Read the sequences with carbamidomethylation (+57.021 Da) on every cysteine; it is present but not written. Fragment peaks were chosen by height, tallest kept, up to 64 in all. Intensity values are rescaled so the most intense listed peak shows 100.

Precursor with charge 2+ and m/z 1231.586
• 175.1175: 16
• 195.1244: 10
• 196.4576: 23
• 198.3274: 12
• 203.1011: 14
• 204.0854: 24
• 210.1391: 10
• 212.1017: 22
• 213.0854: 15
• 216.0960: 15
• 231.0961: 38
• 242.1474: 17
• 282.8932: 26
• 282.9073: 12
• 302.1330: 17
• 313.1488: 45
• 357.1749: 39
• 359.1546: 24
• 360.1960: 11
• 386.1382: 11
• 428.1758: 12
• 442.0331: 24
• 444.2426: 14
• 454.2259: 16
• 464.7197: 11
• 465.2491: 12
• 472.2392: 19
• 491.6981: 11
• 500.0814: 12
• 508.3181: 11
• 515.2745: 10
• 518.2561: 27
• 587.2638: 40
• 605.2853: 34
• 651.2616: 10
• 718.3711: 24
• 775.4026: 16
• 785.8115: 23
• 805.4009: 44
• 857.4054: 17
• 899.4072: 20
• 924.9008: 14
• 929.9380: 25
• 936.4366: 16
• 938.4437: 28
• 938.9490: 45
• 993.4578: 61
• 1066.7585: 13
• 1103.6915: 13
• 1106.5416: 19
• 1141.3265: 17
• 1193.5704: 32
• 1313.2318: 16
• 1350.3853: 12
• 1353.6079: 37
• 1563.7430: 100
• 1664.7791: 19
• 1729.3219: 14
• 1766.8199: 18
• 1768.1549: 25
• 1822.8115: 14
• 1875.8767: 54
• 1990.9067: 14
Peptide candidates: {"TEAGLDPNTPLCSLGMSLSGGEQK": 0.99}
Modifications: only the fixed ones; Formula: C101H168N28O39S2; Monoisotopic mass: 2461.1465 Da; Share of listed intensity explained: 67%; Bonds covered: 16 of 23; From protein: N-acetyl-D-glucosamine kinase (NAGK, A0A671VP11); Position in protein: 63-86; Neutral mass: 2461.157 Da; Order not shown by the fragments: T1-E2, P7-N8, P10-L11, G20-K24
Fragment assignments:
a(2) 203.10
int PN 212.10
b(2)-H2O 213.09
int NT 216.10
b(2) 231.10
int AGL 242.15
b(3) 302.13
int PNT 313.15
int AGLD 357.17
b(4) 359.15
int DPNT 428.18
a(5) 444.24
b(5)-H2O 454.23
b(5) 472.24
y(5) 518.26
b(6) 587.26
y(6) 605.29
y(7) 718.37
y(8) 805.40
b(9) 899.41
y(18)-NH3^2+ 929.94
y(9) 936.44
y(18)^2+ 938.44
y(18)^2+ iso1 938.95
y(10) 993.46
y(11) 1106.54
y(12) 1193.57
y(13) 1353.61
y(15) 1563.74
y(16) 1664.78
y(18) 1875.88
y(19) 1990.91

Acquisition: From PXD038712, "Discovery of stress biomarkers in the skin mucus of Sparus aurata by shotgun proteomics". The specimen is from Sparus aurata. The sample: material: skin mucus; treatment: repeated net-handling. For digestion, trypsin was used. Spectrometer: Q Exactive.